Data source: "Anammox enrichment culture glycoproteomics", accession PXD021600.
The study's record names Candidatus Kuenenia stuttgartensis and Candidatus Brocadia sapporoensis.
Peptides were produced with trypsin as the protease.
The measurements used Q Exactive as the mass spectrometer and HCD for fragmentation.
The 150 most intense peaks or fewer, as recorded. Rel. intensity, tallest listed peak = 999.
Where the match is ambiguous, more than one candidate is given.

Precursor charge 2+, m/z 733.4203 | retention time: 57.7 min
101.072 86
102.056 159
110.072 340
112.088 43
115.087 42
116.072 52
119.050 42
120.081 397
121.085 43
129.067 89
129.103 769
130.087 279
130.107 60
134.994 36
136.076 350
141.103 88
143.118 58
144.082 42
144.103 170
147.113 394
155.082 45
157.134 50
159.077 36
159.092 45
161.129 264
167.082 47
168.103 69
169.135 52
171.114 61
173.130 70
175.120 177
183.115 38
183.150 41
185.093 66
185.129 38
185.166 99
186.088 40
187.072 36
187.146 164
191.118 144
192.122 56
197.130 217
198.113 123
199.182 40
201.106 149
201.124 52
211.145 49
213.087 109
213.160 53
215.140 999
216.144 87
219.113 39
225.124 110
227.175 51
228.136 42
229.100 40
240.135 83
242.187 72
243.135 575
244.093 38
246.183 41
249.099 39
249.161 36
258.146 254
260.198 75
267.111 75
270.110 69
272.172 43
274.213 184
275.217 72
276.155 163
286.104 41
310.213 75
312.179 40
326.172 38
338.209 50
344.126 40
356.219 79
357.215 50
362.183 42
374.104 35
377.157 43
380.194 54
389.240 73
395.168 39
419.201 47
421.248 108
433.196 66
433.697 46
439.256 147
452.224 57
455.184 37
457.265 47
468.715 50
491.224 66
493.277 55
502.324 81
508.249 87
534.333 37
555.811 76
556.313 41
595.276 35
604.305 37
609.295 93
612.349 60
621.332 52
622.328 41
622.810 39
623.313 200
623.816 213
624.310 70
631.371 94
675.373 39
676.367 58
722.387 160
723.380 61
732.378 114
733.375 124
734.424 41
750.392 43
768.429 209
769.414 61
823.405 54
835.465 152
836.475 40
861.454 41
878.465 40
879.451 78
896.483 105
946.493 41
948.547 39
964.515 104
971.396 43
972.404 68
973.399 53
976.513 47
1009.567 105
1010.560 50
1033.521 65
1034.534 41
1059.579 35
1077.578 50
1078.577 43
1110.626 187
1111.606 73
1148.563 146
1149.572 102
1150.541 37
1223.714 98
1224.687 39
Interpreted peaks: 147.113 is y1 +K, 276.155 is y2 +E, 389.240 is y3 +I, 502.324 is y4 +L, 631.371 is y5 +E, 768.429 is y6 +H, 896.483 is y7 +Q, 1009.567 is y8 +L, 1110.626 is y9 +T, 555.811 is y9++, 1223.714 is y10 +I, 612.349 is y10++, 243.135 is b2 +EI, 356.219 is b3 +I, 457.265 is b4 +T, 835.465 is b7 +LQH, 964.515 is b8 +E, 1077.578 is b9 +L, 129.103 is y1-H2O, 130.087 is y1-NH3, 258.146 is y2-H2O, 878.465 is y7-H2O, 879.451 is y7-NH3, 225.124 is b2-H2O, 338.209 is b3-H2O, 439.256 is b4-H2O, 946.493 is b8-H2O, 1059.579 is b9-H2O, 102.056 is a1, 215.140 is a2, 199.182 is int. II-CO, 227.175 is int. II, 249.099 is int. HE-H2O, 267.111 is int. HE, 362.183 is int. HEL-H2O, 377.157 is int. QHE-H2O, 380.194 is int. HEL, 395.168 is int. QHE, 493.277 is int. HELI, 508.249 is int. LQHE, 101.072 is Imm-Q, 110.072 is Imm-H, 130.107 is y1-H2O M+1, 216.144 is a2 M+1, 556.313 is y9++ M+1, 836.475 is b7 M+1, 1078.577 is b9 M+1
Putative IDs:
- EIITLQHELIEK [0.99]
Modifications: none; Precursor mass error: +4.9 ppm; Protein match: Polyribonucleotide nucleotidyltransferase (pnp, A0A2C9CGM3); Protein positions: 213-224; Precursor neutral mass: 1464.826 Da